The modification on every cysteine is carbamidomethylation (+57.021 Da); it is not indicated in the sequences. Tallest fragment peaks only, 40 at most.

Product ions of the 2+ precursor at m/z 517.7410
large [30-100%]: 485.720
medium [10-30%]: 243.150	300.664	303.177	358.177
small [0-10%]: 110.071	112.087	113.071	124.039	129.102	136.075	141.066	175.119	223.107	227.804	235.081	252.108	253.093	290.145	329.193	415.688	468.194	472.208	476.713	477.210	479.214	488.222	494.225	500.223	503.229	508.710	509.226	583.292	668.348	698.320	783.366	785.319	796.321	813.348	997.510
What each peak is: y1 (175.119); y2 (303.177); y5 (668.348); y6 (783.366); b2 (252.108); b2-NH3 (235.081); prec-NH3^2 (509.226); H immonium (110.071); R-NH3 immonium (112.087)
Putative peptide: NHDHLDQR
Confidence: firm
Other contenders: none in contention
Mods: none
Formula: C41H63N17O15
Error: -1.5 ppm
Intensity explained: 17%
Backbone bonds with an ion: 4 of 7
Protein's organism: Mus musculus
Order taken from the database: N1-H2, H4-D6

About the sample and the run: Sample species: Mus musculus. The peptides come from proteins digested with trypsin. Precursors were fragmented using HCD; instrument: Orbitrap Exploris 480.